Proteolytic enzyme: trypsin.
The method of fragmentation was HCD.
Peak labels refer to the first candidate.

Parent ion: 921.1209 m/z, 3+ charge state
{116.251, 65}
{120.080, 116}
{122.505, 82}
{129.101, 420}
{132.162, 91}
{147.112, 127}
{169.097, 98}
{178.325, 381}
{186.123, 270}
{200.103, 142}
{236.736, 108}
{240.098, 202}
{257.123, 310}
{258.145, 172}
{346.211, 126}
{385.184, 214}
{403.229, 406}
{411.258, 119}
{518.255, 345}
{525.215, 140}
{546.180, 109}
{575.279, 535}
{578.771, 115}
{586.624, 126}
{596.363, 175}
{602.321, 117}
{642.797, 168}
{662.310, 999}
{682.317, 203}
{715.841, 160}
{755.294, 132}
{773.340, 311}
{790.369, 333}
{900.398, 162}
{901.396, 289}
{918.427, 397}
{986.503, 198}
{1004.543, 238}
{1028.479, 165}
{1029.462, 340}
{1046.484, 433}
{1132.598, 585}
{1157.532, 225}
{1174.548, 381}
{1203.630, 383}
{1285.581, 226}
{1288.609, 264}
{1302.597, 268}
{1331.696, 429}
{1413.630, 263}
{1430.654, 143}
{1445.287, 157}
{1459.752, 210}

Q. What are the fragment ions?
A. 120.080 = imm F, 129.101 = y1-H2O, 147.112 = y1, 169.097 = b2-NH3, 186.123 = b2, 200.103 = int QA, 257.123 = int QQ, 258.145 = y2-NH3, 346.211 = y3, 385.184 = int QQQ, 403.229 = y4, 411.258 = int PLSL, 518.255 = y5, 575.279 = y6, 578.771 = y11-H2O++, 602.321 = b12++, 642.797 = y12-H2O++, 662.310 = y7, 715.841 = y13++, 773.340 = y8-NH3, 790.369 = y8, 901.396 = y9-NH3, 918.427 = y9, 986.503 = b18++, 1004.543 = b10, 1028.479 = y10-H2O, 1029.462 = y10-NH3, 1046.484 = y10, 1132.598 = b11, 1157.532 = y11-NH3, 1174.548 = y11, 1203.630 = b12, 1285.581 = y12-NH3, 1288.609 = y24++, 1302.597 = y12, 1331.696 = b13, 1413.630 = y13-NH3, 1430.654 = y13, 1459.752 = b14

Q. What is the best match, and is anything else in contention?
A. GKPLSLSSSFQAQQQQQQQSGN[Deamidated]GAQK
Confidence in the match: secure, 98%